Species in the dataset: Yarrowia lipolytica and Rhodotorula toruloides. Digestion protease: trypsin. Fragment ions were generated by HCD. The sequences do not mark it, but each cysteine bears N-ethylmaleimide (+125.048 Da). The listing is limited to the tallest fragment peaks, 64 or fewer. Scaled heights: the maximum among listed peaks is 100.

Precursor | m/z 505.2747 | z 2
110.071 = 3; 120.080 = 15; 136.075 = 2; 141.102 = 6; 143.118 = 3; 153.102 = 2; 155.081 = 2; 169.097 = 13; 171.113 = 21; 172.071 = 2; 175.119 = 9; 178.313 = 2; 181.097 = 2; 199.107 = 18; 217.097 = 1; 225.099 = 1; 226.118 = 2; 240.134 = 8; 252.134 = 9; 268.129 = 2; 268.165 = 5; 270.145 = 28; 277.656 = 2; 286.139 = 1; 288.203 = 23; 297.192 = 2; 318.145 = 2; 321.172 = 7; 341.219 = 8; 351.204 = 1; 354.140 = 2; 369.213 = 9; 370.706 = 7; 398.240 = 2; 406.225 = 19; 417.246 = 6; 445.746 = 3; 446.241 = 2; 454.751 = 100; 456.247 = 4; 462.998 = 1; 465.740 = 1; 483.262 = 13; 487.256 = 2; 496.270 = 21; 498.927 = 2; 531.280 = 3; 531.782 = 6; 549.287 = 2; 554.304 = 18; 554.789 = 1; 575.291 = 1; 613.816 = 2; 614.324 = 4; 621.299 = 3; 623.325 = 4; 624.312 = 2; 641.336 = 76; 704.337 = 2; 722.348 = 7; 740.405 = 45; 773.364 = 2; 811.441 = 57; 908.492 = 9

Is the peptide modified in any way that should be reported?
No, nothing to report.

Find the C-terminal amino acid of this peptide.
That is arginine (R).

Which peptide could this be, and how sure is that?
TPAVSHEIR (prob. 0.99)

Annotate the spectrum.
110.071 [imm(H)], 141.102 [internal-PA-CO], 169.097 [internal-PA], 171.113 [a2], 175.119 [y1], 181.097 [b2-H2O], 199.107 [b2], 225.099 [internal-SH], 252.134 [b3-H2O], 268.165 [internal-PAV], 270.145 [b3], 277.656 [y4^2], 288.203 [y2], 321.172 [y5^2], 341.219 [a4], 351.204 [b4-H2O], 354.140 [internal-SHE], 369.213 [b4], 370.706 [y6^2], 406.225 [y7^2], 417.246 [y3], 445.746 [y8-H2O^2], 446.241 [y8-NH3^2], 454.751 [y8^2], 456.247 [b5], 496.270 [p-H2O^2], 554.304 [y4], 575.291 [b6-H2O], 621.299 [internal-PAVSHE], 623.325 [y5-H2O], 624.312 [y5-NH3], 641.336 [y5], 704.337 [b7-H2O], 722.348 [b7], 740.405 [y6], 811.441 [y7], 908.492 [y8]

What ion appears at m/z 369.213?
You are looking at b4 at m/z 369.213, which corresponds to the first 4 residues (TPAV), charge 1+.

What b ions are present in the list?
b2, b3, b4, b5 and b7.

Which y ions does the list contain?
y1, y2, y3, y4, y5, y6, y7 and y8.

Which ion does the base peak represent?
At m/z 454.751 the ion is y8^2, which denotes the last 8 residues (PAVSHEIR), charge 2+.